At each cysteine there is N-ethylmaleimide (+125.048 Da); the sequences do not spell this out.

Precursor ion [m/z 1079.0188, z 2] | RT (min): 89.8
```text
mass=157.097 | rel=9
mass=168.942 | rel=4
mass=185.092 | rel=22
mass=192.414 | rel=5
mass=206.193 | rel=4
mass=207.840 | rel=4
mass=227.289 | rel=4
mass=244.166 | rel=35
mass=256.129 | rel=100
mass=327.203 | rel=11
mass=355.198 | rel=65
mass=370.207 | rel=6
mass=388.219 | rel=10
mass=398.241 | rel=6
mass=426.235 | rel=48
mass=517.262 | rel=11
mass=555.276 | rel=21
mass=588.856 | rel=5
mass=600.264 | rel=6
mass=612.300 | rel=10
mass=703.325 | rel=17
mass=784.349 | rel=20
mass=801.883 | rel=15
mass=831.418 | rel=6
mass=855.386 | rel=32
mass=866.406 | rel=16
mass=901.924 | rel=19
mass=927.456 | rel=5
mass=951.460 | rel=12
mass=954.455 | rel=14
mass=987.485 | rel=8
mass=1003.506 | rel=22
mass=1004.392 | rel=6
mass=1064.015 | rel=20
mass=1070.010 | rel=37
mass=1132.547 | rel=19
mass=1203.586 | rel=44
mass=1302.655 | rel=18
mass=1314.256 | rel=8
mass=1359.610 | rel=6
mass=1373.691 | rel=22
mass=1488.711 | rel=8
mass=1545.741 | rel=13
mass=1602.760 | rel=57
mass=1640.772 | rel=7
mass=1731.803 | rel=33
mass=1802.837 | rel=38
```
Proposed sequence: [Delta:H(2)C(2)]-SAAVAEGGDAVAETAKGEEGSPK
Match confidence: 90%
Matched intensity: 91%; Backbone bonds with an ion: 17 of 22; Protein: A-kinase anchor protein 200 (Akap200, Q9VLL3); Position in protein: 80-102; Species: Drosophila melanogaster; Observed mass: 2156.023 Da
Assignments: {"y2": 244.166, "y4": 388.219, "y5": 517.262, "y7": 703.325, "y8": 831.418, "y10": 1003.506, "y11": 1132.547, "y12": 1203.586, "y13": 1302.655, "y14": 1373.691, "y15": 1488.711, "y16": 1545.741, "y17": 1602.760, "y17++": 801.883, "y18": 1731.803, "y18++": 866.406, "y19": 1802.837, "y19++": 901.924, "y20++": 951.460, "b2": 185.092, "b3": 256.129, "b4": 355.198, "b5": 426.235, "b6": 555.276, "b7": 612.300, "b9": 784.349, "b10": 855.386, "b11": 954.455, "b18": 1640.772, "y4-H2O": 370.207, "a2": 157.097, "a4": 327.203, "a5": 398.241, "precursor-H2O++": 1070.010}

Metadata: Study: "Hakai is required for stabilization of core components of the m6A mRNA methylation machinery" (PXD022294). Sample origin: Drosophila melanogaster. Sample details: strain: S2R+; material: cells; genotype: control knockdown (lacZ dsRNA). Protease used: trypsin. Measured on Q Exactive Plus (HCD).